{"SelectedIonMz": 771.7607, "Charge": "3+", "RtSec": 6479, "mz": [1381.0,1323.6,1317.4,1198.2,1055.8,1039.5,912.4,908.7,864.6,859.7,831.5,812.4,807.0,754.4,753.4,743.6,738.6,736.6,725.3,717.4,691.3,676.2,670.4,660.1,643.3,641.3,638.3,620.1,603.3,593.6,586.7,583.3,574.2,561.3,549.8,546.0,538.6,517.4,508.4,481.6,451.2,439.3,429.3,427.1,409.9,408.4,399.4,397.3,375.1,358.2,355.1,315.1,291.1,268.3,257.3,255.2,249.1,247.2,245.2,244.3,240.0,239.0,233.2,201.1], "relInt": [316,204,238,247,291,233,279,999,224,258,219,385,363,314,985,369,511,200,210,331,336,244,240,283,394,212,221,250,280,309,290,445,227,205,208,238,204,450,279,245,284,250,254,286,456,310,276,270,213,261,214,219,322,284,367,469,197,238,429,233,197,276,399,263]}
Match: FIGFAVAGVAPEVM[Oxidation]GIGPVAAVPK
Certainty: tentative
Neutral mass: 2312.260 Da
Assigned peaks: 233.2 (a2), 244.3 (y2), 508.4 (a5), 691.3 (y14++), 738.6 (y8), 908.7 (y10), 1055.8 (y11), 1381.0 (y14)

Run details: The proteins had been digested by trypsin. The spectra were recorded with HCD fragmentation. Expect fragment mass errors of up to 0.5 m/z.